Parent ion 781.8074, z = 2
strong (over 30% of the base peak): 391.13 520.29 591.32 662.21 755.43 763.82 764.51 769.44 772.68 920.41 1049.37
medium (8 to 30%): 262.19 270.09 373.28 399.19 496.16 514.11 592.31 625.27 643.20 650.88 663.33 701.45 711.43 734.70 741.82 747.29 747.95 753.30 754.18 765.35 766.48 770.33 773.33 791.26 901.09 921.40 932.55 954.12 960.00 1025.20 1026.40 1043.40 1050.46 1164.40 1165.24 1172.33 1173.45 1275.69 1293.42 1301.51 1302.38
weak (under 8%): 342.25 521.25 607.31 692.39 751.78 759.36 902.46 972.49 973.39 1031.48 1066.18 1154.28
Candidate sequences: {"GPDEDEEEAAEESR": "99%"}
Modified residues: none
Calculated monoisotopic mass: 1561.6016 Da
Explained intensity: 62%
Bonds covered: 11 of 13
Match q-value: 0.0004
Protein match: InaF motif containing 2 (Inafm2, A0ABK0M0V1)
Measured neutral mass: 1561.600 Da
Order taken from the database: P2-D3, S13-R14
Peak assignments: y2 262.19, b3 270.09, y3-18 373.28, y3 391.13, b4 399.19, b5-18 496.16, b5 514.11, y4 520.29, y4 M+1 521.25, y5 591.32, y5 M+1 592.31, b6-18 625.27, b6 643.20, y6 662.21, y6 M+1 663.33, y13^2 753.30, precursor-18^2 772.68, y7 791.26, y8-18 902.46, y8 920.41, y8 M+1 921.40, b9 972.49, y9-18 1031.48, b10 1043.40, y9 1049.37, y9 M+1 1050.46, b11-18 1154.28, y10 1164.40, y10 M+1 1165.24, b11 1172.33, y11 1293.42, b12 1301.51, b12 M+1 1302.38

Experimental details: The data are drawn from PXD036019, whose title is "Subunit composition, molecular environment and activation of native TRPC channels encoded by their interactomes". The study covers Mus musculus and Rattus norvegicus. Sample conditions: material: brain plasma membrane-enriched fraction; extract: solubilised in ComplexioLyte CL-91. Protease used: trypsin. Peptide fragmentation: CID. Fragment m/z values are accurate only to about 0.5.